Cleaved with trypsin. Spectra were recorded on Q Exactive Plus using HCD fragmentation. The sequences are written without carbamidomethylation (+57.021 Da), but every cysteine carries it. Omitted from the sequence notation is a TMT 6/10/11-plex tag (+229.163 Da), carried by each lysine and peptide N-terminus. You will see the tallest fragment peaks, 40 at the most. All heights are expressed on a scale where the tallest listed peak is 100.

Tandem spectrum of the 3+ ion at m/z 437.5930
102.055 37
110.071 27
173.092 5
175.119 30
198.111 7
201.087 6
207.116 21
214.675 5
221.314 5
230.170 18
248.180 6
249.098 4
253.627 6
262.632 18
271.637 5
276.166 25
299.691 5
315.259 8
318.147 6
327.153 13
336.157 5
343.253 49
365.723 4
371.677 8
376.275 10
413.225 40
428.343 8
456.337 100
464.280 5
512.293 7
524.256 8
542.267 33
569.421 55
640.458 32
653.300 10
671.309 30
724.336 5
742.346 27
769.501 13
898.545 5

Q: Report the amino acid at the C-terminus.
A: Arginine [R].

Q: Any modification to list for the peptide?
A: No modifications to list.

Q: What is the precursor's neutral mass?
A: Take the m/z, subtract 1.00728, multiply what remains by 3, and you get 1309.757 Da.

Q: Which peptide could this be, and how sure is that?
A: LILAEEHTR
Certainty: 99%

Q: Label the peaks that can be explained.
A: b2 at 456.337 | b3 at 569.421 | b1 at 343.253 | y3 at 413.225 | imm. E at 102.055 | y4 at 542.267 | b4 at 640.458 | y5 at 671.309 | y1 at 175.119 | imm. H at 110.071 | y6 at 742.346 | y2 at 276.166 | y3(2+) at 207.116 | y4-H2O(2+) at 262.632 | cleaved tag at 230.170 | b5 at 769.501 | y5-H2O(2+) at 327.153 | y5-H2O at 653.300 | y4-H2O at 524.256 | a2 at 428.343 | y6(2+) at 371.677 | a1 at 315.259 | y3-H2O(2+) at 198.111 | int. AE at 201.087 | y4(2+) at 271.637 | int. AE-CO at 173.092 | y5(2+) at 336.157 | y6-H2O at 724.336 | b6 at 898.545